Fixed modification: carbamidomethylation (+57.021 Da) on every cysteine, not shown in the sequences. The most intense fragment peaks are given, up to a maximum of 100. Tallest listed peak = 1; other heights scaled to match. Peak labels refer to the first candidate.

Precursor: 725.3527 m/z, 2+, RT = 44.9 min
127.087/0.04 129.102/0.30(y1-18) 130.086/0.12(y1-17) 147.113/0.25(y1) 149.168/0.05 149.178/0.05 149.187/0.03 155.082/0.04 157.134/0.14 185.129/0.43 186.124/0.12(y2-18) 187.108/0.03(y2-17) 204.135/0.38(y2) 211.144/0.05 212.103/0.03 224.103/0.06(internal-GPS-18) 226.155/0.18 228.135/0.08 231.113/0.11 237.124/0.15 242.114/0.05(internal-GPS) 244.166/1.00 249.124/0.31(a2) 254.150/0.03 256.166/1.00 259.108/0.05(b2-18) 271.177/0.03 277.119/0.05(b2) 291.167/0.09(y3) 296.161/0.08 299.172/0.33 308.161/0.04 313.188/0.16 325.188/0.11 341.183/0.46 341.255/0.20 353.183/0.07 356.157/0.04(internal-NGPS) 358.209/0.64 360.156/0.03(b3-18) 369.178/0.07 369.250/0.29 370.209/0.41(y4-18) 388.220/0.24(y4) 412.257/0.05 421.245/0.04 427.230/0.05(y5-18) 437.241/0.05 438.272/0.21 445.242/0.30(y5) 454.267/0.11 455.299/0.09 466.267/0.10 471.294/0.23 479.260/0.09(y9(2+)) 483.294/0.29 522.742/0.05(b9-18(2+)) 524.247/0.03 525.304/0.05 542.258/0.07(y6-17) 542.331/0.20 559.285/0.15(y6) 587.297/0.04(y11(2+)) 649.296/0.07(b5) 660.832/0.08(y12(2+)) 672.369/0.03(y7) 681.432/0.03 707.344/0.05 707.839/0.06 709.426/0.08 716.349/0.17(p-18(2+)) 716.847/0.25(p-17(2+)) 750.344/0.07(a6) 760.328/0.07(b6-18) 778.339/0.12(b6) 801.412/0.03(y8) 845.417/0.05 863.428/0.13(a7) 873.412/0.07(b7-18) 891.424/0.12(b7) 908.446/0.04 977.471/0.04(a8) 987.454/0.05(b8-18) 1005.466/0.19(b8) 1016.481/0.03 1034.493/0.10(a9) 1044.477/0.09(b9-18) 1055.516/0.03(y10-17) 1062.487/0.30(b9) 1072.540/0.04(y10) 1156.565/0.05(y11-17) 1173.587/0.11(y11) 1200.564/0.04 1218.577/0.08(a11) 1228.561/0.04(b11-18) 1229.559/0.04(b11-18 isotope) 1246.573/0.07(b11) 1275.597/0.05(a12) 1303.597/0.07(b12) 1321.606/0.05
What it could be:
* EFTDREINGPSGK (99%)
Elemental formula: C61H96N18O23; Monoisotopic mass: 1448.6896 Da; Explained intensity: 43%; Bond coverage: 12 of 12; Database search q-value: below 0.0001; Species: Fusobacterium nucleatum; Precursor neutral mass: 1448.691 Da

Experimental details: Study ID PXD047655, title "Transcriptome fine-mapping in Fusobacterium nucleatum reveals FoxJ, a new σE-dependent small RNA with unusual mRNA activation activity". The material is from Fusobacterium nucleatum subsp. nucleatum ATCC 23726. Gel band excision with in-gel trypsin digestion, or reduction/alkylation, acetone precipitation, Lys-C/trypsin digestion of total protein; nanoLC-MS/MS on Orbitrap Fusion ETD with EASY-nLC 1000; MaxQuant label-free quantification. Sample details: strain: ATCC 23726; material: cells; genome: NZ_CP028109.1. Protein cleavage by trypsin. Mass spectrometer: Orbitrap Fusion. Fragmentation method: HCD.